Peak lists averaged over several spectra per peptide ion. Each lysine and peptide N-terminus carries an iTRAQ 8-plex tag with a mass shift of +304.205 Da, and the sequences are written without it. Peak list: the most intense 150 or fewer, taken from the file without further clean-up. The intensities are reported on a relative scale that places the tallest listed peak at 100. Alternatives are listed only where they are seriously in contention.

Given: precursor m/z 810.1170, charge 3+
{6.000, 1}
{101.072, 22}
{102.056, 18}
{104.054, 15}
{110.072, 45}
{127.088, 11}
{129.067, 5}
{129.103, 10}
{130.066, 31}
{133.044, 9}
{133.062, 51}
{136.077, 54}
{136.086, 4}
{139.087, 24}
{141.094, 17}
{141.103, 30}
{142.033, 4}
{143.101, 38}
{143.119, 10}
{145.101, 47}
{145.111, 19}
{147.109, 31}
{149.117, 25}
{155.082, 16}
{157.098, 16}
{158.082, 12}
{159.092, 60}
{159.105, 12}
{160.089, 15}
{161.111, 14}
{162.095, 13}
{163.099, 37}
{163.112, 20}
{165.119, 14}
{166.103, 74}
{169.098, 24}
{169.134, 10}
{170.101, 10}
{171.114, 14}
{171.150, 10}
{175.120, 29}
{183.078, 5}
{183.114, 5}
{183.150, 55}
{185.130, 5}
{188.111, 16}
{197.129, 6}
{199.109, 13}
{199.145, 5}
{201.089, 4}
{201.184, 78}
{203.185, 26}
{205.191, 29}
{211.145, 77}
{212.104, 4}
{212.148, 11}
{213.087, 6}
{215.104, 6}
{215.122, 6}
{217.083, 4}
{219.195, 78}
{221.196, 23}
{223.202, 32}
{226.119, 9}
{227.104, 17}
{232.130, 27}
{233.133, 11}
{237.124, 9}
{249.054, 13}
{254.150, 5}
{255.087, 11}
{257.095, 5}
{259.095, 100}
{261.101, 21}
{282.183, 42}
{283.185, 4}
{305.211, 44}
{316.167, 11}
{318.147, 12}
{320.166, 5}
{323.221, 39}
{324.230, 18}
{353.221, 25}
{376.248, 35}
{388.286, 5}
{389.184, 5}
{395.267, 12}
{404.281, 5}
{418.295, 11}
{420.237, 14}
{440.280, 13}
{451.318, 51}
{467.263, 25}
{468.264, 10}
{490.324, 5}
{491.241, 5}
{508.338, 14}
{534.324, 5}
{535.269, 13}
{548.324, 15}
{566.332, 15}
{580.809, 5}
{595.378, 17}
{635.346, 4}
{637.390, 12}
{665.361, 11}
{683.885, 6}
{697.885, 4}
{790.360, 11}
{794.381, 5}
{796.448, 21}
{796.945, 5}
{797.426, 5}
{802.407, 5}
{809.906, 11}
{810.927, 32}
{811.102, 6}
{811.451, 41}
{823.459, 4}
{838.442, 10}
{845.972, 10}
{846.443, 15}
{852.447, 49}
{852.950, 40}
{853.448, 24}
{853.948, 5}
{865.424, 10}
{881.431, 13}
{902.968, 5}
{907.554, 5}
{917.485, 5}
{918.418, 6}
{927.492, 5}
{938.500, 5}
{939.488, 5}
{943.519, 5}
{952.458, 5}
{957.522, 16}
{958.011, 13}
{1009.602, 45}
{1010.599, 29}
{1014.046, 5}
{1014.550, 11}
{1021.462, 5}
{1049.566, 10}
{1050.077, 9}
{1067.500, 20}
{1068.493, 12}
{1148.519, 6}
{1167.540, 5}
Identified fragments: y1 +N at 133.062, y2 +V at 232.130, b1 +A at 376.248, b3 +TG at 534.324, b4 +M at 665.361, b6 +TD at 881.431, b7 +A at 952.458, b8 +D at 1067.500, b11²⁺ +FGK at 852.447, b13²⁺ +PI at 957.522, b14²⁺ +I at 1014.046, b15²⁺ +A at 1049.566, y2-NH3 at 215.104, y13-NH3²⁺ at 823.459, y15-NH3²⁺ at 939.488, a6 at 853.448, imm. M at 104.054, whole tag at 305.211, y2 iso1 at 233.133, b11²⁺ iso1 at 852.950, b13²⁺ iso1 at 958.011, b14²⁺ iso1 at 1014.550, b15²⁺ iso1 at 1050.077, b8 iso1 at 1068.493
Possible peptides:
1. ATGMTDADFGKPIIAVVN (prob. 90%)
Mods: only the fixed ones
Elemental formula: C94[13C]14H178N26[15N]2O32S

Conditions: The sample under study is from Escherichia coli. Peptides were fragmented with HCD.